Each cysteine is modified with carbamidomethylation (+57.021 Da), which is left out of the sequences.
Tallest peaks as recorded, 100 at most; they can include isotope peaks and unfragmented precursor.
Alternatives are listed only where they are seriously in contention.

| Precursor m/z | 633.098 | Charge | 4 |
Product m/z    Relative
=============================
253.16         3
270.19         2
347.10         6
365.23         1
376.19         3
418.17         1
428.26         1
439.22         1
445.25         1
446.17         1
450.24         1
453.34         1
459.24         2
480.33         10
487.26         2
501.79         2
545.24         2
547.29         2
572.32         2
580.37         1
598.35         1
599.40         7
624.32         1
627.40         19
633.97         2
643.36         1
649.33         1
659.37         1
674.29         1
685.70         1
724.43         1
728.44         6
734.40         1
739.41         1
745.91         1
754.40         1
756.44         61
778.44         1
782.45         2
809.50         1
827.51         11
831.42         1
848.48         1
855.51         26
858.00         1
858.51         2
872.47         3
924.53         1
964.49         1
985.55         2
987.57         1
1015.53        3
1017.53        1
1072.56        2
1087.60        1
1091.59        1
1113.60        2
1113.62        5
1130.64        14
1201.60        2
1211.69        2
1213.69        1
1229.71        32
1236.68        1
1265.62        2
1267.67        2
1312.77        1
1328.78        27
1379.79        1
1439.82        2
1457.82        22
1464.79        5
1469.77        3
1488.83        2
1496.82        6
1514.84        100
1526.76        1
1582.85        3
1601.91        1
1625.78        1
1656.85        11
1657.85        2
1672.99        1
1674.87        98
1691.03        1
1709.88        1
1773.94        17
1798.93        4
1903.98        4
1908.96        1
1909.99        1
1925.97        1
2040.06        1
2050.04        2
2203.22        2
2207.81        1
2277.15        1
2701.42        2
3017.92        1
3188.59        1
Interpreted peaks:
m/z 253.16: b2-NH3
m/z 270.19: b2
m/z 347.10: int(CGE)
m/z 376.19: int(FEV)
m/z 428.26: b7^2+
m/z 445.25: y7^2+
m/z 446.17: int(EVCG)
m/z 480.33: b4
m/z 487.26: int(PLFE)
m/z 501.79: y8^2+
m/z 599.40: a5
m/z 627.40: b5
m/z 728.44: a6
m/z 739.41: b6-NH3
m/z 756.44: b6
m/z 827.51: a7
m/z 855.51: b7
m/z 872.47: y7-NH3
m/z 985.55: y8-NH3
m/z 1015.53: b8
m/z 1072.56: b9
m/z 1113.62: y9-NH3
m/z 1130.64: y9
m/z 1201.60: b10
m/z 1211.69: y10-H2O
m/z 1229.71: y10
m/z 1328.78: y11
m/z 1439.82: y12-H2O
m/z 1457.82: y12
m/z 1496.82: y13-H2O
m/z 1514.84: y13
m/z 1656.85: y14-H2O
m/z 1657.85: y14-H2O isotope
m/z 1674.87: y14
m/z 1773.94: y15
m/z 2050.04: y17
Likeliest peptide: LRPLFEVCGEVVQIRPIFSNR
Match confidence: 99%
Molecular formula: C114H185N33O30S; Theoretical neutral mass: 2528.3686 Da; Intensity explained: 84%; Backbone bonds with an ion: 12 of 20; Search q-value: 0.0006; Species: Mus musculus; Precursor neutral mass: 2528.363 Da

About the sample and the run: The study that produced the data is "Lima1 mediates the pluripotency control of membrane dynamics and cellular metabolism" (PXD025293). Species sampled: Mus musculus. Sample details: treatment: proximity-dependent biotinylation of Lima1 interactors; extract: anti-biotin antibody enrichment of biotinylated peptides. Digestion protease: trypsin. Which instrument? timsTOF Pro. Fragment peaks have been charge-reduced to 1+ wherever their charge could be determined.